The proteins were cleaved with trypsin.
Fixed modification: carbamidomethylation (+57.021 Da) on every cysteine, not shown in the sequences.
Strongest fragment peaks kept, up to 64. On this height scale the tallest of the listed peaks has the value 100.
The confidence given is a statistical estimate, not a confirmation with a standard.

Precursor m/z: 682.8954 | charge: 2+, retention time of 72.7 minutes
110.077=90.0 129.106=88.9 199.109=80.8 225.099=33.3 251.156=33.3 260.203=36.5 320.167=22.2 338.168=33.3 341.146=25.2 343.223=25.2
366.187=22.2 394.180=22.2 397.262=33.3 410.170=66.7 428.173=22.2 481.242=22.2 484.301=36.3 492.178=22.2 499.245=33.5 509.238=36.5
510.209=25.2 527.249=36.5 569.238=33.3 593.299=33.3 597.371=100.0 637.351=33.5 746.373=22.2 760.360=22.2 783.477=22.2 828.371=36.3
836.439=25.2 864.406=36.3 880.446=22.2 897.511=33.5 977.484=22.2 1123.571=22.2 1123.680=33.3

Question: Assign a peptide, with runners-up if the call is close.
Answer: KIPENSVISHLK (99%)

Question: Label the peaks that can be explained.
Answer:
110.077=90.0[unassigned] 129.106=88.9[y1-H2O+] 199.109=80.8[unassigned] 225.099=33.3[unassigned] 251.156=33.3[unassigned] 260.203=36.5[y2+] 320.167=22.2[unassigned] 338.168=33.3[unassigned] 341.146=25.2[internal PEN] 343.223=25.2[unassigned]
366.187=22.2[unassigned] 394.180=22.2[unassigned] 397.262=33.3[y3+] 410.170=66.7[unassigned] 428.173=22.2[internal PENS] 481.242=22.2[unassigned] 484.301=36.3[y4+] 492.178=22.2[unassigned] 499.245=33.5[unassigned] 509.238=36.5[unassigned]
510.209=25.2[unassigned] 527.249=36.5[internal PENSV] 569.238=33.3[unassigned] 593.299=33.3[unassigned] 597.371=100.0[y5+] 637.351=33.5[unassigned] 746.373=22.2[unassigned] 760.360=22.2[unassigned] 783.477=22.2[y7+] 828.371=36.3[unassigned]
836.439=25.2[unassigned] 864.406=36.3[unassigned] 880.446=22.2[unassigned] 897.511=33.5[y8+] 977.484=22.2[unassigned] 1123.571=22.2[y10+] 1123.680=33.3[unassigned]